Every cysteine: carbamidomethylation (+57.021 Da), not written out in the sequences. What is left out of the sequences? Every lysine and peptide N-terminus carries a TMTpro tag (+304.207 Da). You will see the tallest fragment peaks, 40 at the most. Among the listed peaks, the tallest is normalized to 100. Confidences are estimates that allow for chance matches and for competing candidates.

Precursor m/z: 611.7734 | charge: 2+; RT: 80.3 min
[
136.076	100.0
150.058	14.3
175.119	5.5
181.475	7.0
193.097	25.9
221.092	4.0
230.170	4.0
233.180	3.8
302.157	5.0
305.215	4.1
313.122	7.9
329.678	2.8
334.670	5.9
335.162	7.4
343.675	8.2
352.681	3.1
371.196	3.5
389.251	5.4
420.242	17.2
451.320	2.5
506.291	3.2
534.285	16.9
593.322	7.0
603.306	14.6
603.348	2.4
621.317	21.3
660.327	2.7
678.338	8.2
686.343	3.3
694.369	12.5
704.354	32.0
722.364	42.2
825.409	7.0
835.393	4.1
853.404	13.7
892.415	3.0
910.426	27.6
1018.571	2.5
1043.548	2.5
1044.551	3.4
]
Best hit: DNSTMGYM (confidence 99%)
Modified residues: only the fixed ones
Formula: C44[13C]7H80N10[15N]2O18S2
Theoretical neutral mass: 1221.5331 Da
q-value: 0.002
Specificity: one end was not made by the enzyme
Interpreted peaks:
136.08	immonium Y
150.06	y1
193.10	internal GY-CO
221.09	internal GY
305.22	whole tag
313.12	y2
420.24	b1
506.29	a2
534.29	b2
593.32	a3
603.31	b3-H2O
621.32	b3
694.37	a4
704.35	b4-H2O
722.36	b4
825.41	a5
835.39	b5-H2O
853.40	b5
892.42	b6-H2O
910.43	b6

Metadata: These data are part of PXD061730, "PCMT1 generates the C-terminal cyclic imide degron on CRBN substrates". Species listed for the study: Homo sapiens and Mus musculus. Sample conditions: run type: fraction series; material: hippocampus; tmt channels: wild type and Crbn knockout mice (4 each); fraction: 14. Cleaved with trypsin. Mass spectrometer: Orbitrap Eclipse. Fragmentation method: HCD.